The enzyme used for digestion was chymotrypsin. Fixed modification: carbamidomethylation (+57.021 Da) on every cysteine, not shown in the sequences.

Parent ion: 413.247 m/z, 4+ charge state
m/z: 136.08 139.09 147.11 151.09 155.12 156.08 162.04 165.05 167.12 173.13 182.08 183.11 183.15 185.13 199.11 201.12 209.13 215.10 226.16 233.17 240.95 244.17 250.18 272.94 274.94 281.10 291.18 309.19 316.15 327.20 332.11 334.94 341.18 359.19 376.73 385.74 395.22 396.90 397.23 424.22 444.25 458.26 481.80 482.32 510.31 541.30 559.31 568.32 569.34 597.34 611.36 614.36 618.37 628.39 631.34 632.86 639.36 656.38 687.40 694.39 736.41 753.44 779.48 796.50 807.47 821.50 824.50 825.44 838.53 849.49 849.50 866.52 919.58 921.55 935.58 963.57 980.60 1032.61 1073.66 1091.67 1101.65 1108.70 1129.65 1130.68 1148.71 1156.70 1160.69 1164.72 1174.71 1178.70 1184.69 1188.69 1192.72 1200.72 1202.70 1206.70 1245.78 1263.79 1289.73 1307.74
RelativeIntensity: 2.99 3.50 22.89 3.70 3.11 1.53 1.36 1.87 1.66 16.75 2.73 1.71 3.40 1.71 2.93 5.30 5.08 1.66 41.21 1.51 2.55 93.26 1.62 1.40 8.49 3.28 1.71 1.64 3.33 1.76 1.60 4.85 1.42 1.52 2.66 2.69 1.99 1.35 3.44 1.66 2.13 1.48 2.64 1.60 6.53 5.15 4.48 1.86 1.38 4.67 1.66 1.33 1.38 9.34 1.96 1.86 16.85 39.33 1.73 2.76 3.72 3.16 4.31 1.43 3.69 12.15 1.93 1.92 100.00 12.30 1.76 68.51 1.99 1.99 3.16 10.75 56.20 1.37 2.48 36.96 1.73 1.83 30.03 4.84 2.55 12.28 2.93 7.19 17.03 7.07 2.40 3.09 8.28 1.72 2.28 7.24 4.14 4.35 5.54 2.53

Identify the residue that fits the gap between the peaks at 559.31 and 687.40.
gap=128.09; residue=lysine (K); residue mass=128.09

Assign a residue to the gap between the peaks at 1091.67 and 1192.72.
Observed difference: 101.05. Matching residue: threonine (T). Residue mass: 101.05.

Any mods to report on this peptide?
Nope.

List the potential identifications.
RTRIEPIPKTVDPK
Match confidence: 99%

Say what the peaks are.
y1 = 147.11 | y2 = 244.17 | y3 = 359.19 | y4 = 458.26 | y5 = 559.31 | y6 = 687.40 | b5 = 656.38 | b6 = 753.44 | b7 = 866.52 | b8 = 963.57 | b9 = 1091.67 | b10 = 1192.72 | y2-H2O = 226.16 | y3-H2O = 341.18 | y5-H2O = 541.30 | b3-NH3 = 397.23 | b4-NH3 = 510.31 | b5-NH3 = 639.36 | b6-NH3 = 736.41 | b7-NH3 = 849.49 | b9-H2O = 1073.66 | b10-H2O = 1174.71 | a5 = 628.39 | a7 = 838.53 | a8 = 935.58 | a10 = 1164.72 | internal TV-CO = 173.13 | internal TV-H2O = 183.11 | internal TV = 201.12 | internal VD = 215.10 | internal PKT-H2O = 309.19 | internal TVD = 316.15 | internal PKT = 327.20 | internal KTVD = 444.25

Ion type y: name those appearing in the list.
y1, y2, y3, y4, y5 and y6.